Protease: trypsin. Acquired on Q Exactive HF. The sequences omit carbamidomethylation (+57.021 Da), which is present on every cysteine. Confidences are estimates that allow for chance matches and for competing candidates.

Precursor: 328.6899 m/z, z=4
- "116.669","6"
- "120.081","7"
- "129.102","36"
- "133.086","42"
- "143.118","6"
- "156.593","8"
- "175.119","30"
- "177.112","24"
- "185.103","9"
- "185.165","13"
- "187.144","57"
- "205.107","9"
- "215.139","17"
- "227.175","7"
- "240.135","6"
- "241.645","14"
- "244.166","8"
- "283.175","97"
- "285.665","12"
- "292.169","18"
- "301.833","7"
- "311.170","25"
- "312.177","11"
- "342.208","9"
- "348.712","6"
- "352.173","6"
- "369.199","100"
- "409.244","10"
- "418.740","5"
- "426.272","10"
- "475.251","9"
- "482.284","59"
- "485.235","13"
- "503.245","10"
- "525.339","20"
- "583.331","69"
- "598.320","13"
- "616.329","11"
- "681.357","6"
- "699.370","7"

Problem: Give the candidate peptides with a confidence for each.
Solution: IKESGTITLGHR (confident, 99%)

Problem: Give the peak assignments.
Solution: y2^2+ 156.593, y1 175.119, b3-H2O^2+ 177.112, y3^2+ 185.103, int. TI-CO 187.144, int. TI 215.139, y4^2+ 241.645, y5^2+ 292.169, y2 312.177, y6^2+ 348.712, y3-NH3 352.173, y3 369.199, y8-H2O^2+ 418.740, y4 482.284, y5 583.331, b6-H2O 598.320, b6 616.329

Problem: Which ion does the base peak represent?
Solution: The signal at m/z 369.199 is annotated y3: the last 3 residues (GHR), charge 1+.